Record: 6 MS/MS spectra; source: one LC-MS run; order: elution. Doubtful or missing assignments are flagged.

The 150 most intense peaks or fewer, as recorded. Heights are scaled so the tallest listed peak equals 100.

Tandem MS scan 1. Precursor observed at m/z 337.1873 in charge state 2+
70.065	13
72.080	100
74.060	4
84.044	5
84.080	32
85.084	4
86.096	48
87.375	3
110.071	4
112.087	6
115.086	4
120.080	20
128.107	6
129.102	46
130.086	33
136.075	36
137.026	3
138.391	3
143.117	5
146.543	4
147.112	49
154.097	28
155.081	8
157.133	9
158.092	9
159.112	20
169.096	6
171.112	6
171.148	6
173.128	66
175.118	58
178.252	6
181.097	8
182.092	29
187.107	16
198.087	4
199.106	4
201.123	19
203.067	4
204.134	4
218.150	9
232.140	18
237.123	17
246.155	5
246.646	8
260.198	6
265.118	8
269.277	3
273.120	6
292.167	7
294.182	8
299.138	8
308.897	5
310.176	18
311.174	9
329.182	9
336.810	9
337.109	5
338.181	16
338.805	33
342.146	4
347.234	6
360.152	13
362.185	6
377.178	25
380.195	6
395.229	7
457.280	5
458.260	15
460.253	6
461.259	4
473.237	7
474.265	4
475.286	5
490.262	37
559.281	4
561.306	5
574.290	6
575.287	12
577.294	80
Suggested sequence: no peptide assigned

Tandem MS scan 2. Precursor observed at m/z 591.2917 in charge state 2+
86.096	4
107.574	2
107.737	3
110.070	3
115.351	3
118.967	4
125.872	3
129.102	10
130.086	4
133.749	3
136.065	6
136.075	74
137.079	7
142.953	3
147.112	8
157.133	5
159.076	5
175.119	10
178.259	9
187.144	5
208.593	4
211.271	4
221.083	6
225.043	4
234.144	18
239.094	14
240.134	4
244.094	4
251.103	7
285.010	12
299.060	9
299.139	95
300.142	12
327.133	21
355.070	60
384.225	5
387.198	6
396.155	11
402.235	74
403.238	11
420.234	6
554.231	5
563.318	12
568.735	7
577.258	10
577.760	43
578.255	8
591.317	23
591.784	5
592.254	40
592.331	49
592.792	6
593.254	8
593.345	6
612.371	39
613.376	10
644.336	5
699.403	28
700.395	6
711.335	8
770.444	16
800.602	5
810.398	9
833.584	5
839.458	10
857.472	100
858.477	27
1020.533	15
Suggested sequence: no peptide assigned

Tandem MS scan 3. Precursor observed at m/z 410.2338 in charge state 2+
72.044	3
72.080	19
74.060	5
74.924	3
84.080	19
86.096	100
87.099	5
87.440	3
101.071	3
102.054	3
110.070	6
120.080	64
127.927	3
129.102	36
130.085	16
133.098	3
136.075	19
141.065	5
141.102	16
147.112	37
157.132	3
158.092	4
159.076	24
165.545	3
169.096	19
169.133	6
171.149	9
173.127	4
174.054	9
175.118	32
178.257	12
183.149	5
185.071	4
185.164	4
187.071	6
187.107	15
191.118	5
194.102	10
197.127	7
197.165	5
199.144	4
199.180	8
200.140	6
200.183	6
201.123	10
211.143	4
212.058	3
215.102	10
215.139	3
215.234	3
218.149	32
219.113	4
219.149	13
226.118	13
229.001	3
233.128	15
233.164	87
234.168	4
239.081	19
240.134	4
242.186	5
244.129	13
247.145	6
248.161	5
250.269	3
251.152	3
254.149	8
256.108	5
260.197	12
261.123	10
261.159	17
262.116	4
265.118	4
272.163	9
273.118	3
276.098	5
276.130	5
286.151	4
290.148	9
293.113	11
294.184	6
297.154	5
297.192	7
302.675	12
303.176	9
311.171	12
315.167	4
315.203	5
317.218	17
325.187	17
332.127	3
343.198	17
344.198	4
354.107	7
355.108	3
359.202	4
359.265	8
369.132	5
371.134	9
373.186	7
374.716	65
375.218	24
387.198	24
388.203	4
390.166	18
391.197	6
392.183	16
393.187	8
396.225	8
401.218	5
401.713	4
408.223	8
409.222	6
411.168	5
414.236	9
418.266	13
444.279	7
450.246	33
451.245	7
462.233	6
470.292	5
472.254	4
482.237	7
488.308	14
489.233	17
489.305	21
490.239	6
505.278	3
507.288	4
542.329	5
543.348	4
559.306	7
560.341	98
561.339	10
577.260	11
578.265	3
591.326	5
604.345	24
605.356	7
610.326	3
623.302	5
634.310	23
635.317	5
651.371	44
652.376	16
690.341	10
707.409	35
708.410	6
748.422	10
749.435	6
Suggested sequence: APYEVLK (0.95)
Precursor error: -0.9 ppm
Peak identities: Imm-V at 72.080; Imm-K-NH3 at 84.080; Imm-L/I at 86.096; Imm-L/I iso1 at 87.099; Imm-E at 102.054; y1-H2O at 129.102; y1-NH3 at 130.085; Imm-Y at 136.075; a2 at 141.102; y1 at 147.112; b2 at 169.096; y2-H2O at 242.186; y2 at 260.197; y3 at 359.265; y6++ at 374.716; y6++ iso1 at 375.218; internal-PYE at 390.166; internal-YEV at 392.183; internal-YEV iso1 at 393.187; y4-H2O at 470.292; y4 at 488.308; internal-PYEV at 489.233; internal-PYEV iso1 at 490.239; y5 at 651.371; y5 iso1 at 652.376; y6 at 748.422

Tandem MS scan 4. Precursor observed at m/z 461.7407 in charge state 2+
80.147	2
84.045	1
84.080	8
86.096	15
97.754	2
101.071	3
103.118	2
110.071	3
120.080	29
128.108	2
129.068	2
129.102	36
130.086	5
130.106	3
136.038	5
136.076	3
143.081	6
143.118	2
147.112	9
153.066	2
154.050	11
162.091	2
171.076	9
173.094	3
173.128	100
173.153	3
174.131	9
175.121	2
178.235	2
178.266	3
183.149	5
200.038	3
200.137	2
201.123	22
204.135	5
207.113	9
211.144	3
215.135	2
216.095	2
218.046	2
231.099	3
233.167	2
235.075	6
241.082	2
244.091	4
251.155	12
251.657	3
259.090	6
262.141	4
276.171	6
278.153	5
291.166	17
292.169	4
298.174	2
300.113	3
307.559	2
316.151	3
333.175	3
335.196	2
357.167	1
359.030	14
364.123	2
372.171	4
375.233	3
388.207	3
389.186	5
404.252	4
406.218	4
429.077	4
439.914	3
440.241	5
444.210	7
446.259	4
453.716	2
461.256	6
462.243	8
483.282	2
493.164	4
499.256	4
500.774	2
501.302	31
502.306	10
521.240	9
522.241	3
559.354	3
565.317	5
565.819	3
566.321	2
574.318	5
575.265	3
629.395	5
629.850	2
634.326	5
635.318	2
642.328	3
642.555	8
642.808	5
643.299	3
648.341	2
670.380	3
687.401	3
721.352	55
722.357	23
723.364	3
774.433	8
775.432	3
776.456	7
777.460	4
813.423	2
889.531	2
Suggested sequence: none found

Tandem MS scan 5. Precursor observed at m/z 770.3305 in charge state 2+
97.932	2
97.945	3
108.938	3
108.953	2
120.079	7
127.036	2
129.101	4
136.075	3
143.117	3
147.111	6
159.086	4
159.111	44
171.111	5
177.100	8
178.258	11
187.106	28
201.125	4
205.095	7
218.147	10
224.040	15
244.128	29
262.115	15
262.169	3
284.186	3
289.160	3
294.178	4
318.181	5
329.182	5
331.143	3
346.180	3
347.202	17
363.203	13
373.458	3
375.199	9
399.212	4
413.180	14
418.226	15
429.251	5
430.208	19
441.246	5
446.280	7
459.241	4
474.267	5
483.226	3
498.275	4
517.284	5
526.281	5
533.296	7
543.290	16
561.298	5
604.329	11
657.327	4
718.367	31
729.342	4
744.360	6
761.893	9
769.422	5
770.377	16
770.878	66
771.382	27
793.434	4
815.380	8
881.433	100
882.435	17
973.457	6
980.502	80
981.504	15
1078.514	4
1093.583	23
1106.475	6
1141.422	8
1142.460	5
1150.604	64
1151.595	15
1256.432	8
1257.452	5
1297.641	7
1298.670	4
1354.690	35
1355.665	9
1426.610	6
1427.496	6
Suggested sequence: unidentified

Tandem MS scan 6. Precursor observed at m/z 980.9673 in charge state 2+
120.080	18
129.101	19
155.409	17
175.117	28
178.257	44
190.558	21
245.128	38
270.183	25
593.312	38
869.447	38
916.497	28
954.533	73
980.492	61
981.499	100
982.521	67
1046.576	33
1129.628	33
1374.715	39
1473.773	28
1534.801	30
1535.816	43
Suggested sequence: no confident match

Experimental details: Recorded for this sample: organism: Saccharomyces cerevisiae. The peptides result from digestion with trypsin. Peptide fragmentation: HCD.